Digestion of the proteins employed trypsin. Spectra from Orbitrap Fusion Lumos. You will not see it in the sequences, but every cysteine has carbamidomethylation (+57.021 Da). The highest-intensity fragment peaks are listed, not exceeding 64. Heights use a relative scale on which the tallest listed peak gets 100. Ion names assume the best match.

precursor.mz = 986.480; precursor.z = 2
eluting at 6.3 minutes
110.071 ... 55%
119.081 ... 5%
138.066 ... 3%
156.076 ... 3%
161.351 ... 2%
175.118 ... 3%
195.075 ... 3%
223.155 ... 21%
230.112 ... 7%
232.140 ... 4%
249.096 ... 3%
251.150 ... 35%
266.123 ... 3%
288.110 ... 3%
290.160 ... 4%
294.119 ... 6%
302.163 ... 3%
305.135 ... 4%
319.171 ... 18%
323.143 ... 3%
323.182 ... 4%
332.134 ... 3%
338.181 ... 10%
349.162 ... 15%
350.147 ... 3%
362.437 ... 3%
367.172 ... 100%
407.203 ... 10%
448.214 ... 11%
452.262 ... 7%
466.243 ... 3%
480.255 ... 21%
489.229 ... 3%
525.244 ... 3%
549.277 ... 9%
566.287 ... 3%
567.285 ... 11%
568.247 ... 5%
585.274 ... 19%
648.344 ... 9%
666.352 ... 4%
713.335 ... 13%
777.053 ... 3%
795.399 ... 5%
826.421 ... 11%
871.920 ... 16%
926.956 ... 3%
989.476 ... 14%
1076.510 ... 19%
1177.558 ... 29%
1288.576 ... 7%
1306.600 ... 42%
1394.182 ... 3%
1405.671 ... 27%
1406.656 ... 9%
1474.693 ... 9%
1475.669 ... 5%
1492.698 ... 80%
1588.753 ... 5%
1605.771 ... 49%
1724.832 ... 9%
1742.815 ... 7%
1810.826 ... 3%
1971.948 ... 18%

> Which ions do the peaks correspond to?
175.118 y1 +R, 232.140 y2 +G, 319.171 y3 +S, 448.214 y4 +E, 585.274 y5 +H, 713.335 y6 +Q, 826.421 y7 +L, 989.476 y8 +Y, 1076.510 y9 +S, 1177.558 y10 +T, 1306.600 y11 +E, 1405.671 y12 +V, 1492.698 y13 +S, 1605.771 y14 +L, 871.920 y15++ +H, 230.112 b2 +TQ, 367.172 b3 +H, 480.255 b4 +L, 567.285 b5 +S, 666.352 b6 +V, 795.399 b7 +E, 568.247 y5-NH3, 1288.576 y11-H2O, 1474.693 y13-H2O, 1475.669 y13-NH3, 1588.753 y14-NH3, 1724.832 y15-H2O, 926.956 y16-H2O++, 349.162 b3-H2O, 350.147 b3-NH3, 549.277 b5-H2O, 648.344 b6-H2O, 452.262 a4, 1971.948 precursor, 223.155 internal-HL-CO, 251.150 internal-HL, 266.123 internal-QH, 338.181 internal-HLS, 110.071 imm. H

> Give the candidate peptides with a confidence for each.
TQHLSVETSYLQHESGR [very high]

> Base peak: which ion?
The ion b3 accounts for m/z 367.172: the first 3 residues (TQH), charge 1+.

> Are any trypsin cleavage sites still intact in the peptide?
It has none.